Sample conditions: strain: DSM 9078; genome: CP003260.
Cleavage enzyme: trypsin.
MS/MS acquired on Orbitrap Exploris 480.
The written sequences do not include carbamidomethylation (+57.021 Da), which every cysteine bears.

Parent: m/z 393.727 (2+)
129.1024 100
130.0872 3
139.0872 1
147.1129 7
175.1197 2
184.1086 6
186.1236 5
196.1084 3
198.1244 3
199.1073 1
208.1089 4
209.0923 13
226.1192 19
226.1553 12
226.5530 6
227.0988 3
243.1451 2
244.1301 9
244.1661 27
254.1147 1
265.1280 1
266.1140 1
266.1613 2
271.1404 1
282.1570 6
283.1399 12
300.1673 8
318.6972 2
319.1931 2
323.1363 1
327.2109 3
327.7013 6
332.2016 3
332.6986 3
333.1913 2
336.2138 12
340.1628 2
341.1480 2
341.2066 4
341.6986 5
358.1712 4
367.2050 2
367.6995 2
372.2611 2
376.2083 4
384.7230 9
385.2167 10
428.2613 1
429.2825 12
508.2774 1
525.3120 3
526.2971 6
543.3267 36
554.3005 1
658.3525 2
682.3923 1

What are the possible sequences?
1. DKNGKPK: 0.99

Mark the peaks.
129.1024 (y1-H2O), 130.0872 (y1-NH3), 147.1129 (y1), 186.1236 (int(GK)), 226.1192 (b2-H2O), 226.1553 (y2-H2O), 243.1451 (int(KN)), 244.1301 (b2), 244.1661 (y2), 300.1673 (int(KNG)), 327.7013 (y6-NH3++), 336.2138 (y6++), 340.1628 (b3-H2O), 341.1480 (b3-NH3), 358.1712 (b3), 372.2611 (y3), 384.7230 (p-H2O++), 385.2167 (p-NH3++), 428.2613 (int(KNGK)), 429.2825 (y4), 526.2971 (y5-NH3), 543.3267 (y5)

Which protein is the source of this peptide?
CRISPR system Cms protein Csm5 (Ferpe_1550, H9UDM4), residues 98 to 104.

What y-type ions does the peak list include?
y1, y2, y3, y4, y5 and y6.

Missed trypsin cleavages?
1 in total, after K2.